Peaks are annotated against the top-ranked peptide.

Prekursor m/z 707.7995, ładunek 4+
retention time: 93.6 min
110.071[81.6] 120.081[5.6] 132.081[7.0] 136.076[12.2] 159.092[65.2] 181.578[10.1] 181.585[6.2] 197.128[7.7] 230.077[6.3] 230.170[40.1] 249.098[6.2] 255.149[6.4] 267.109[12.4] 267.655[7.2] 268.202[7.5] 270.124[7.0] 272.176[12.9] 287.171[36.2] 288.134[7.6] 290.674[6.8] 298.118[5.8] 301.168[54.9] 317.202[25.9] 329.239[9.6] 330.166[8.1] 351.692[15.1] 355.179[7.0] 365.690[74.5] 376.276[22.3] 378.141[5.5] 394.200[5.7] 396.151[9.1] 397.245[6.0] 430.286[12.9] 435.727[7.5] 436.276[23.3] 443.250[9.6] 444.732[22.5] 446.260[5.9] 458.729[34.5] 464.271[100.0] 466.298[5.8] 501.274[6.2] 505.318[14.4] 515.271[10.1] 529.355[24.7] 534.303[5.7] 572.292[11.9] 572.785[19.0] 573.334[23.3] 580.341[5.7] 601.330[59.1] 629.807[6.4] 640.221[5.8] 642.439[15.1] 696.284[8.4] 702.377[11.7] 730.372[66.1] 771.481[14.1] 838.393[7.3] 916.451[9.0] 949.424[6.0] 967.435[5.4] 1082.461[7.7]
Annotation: {"b1 +[+229.1629]-S": 317.202, "b2 +F": 464.271, "b3 +H": 601.330, "b3^2+": 301.168, "b4 +E": 730.372, "b4^2+": 365.690, "b5 +W": 916.451, "b5^2+": 458.729, "b6^2+ +I": 515.271, "b7^2+ +D": 572.785, "b8^2+ +N": 629.807, "y3-CH4SO": 330.166, "y4-CH4SO": 443.250, "y5-CH4SO": 572.292, "y7-CH4SO": 838.393, "y8-CH4SO": 967.435, "y9-CH4SO": 1082.461, "b2-H2O": 446.260, "a2": 436.276, "a3": 573.334, "a4": 702.377, "int DN": 230.077, "int HE-H2O": 249.098, "int HE": 267.109, "int EEH-H2O": 378.141, "int EEH": 396.151, "immonium H": 110.071, "immonium F": 120.081, "immonium W": 159.092, "intact tag": 230.170}
First choice: [+229.1629]-SFHEWIDNQS[+79.9663]EDEEHEIM[+15.9949]VE
Conf.: 0.55

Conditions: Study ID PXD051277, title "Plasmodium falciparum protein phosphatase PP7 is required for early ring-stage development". Material from Plasmodium falciparum 3D7 was analysed. Sample details: strain: 3D7 DiCre PP7-HA:loxP; material: schizonts (saponin-lysed parasite pellet); medium: RPMI 1640 with Albumax II in human erythrocytes; extract: SMOAC phosphopeptide enrichment, basic reversed-phase fractionation; tmt channels: vehicle (DMSO) vs rapamycin-induced PP7 disruption, 5 each; fraction: fraction 4. Proteolysis: trypsin. Note that the data were acquired on Orbitrap Eclipse with HCD fragmentation.